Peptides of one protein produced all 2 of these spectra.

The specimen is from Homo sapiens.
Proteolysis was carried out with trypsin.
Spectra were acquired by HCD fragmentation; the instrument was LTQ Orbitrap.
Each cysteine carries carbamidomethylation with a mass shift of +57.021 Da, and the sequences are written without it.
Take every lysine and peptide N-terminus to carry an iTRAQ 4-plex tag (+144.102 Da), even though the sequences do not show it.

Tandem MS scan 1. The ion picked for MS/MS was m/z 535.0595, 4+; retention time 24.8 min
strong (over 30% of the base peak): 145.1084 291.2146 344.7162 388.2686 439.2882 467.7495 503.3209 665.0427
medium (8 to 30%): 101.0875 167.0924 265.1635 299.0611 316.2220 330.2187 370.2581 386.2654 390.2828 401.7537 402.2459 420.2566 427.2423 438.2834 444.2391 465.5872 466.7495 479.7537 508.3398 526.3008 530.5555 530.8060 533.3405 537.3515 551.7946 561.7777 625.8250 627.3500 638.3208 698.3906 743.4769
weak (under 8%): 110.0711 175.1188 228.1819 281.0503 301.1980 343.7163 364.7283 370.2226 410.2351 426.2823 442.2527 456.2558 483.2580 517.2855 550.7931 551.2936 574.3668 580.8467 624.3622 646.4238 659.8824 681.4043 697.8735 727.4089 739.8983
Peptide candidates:
* LKECCE[+14.0157]KPLLEK | 90%
Interpreted peaks:
cleaved tag 145.11
y1 291.21
b3++ 330.22
y2-H2O 402.25
b4++ 410.24
y2 420.26
b7+++ 465.59
y6++ 508.34
parent-H2O++++ 530.56
parent-NH3++++ 530.81
y3 533.34
b6++ 561.78
y11+++ 627.35
y4 646.42
y8++ 659.88
b7++ 697.87
y9++ 739.90
y5 743.48

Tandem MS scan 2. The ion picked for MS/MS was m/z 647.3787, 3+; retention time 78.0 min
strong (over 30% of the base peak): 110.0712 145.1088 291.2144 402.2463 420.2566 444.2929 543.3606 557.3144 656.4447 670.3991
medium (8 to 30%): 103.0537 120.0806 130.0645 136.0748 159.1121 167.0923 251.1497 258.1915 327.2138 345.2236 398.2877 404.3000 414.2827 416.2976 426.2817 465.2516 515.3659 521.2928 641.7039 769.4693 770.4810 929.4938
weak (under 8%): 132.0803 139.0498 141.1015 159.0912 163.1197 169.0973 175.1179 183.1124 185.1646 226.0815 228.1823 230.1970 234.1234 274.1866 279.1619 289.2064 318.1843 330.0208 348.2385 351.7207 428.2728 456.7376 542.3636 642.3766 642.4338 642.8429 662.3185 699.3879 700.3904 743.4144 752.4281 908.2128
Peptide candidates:
* LSVVLNQLCVLHEK | 99%
Interpreted peaks:
imm H 110.07
cleaved tag 145.11
a1 230.20
int LH 251.15
b1 258.19
y1-NH3 274.19
y3++ 279.16
y1 291.21
b2-H2O 327.21
b2 345.22
y2-H2O 402.25
a3 416.30
y2 420.26
b3-H2O 426.28
b3 444.29
y6-NH3++ 456.74
y6++ 465.25
a4 515.37
b4 543.36
y3 557.31
parent-NH3+++ 641.70
y9++ 642.84
b5 656.44
y4 670.40
y10++ 699.39
y5 769.47
b6 770.48
y6 929.49

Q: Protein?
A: Albumin (ALB, P02768).

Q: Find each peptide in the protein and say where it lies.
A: LKECCEKPLLEK (299-310), LSVVLNQLCVLHEK (477-490).

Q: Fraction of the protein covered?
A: 4%, that is 26 of 609 residues.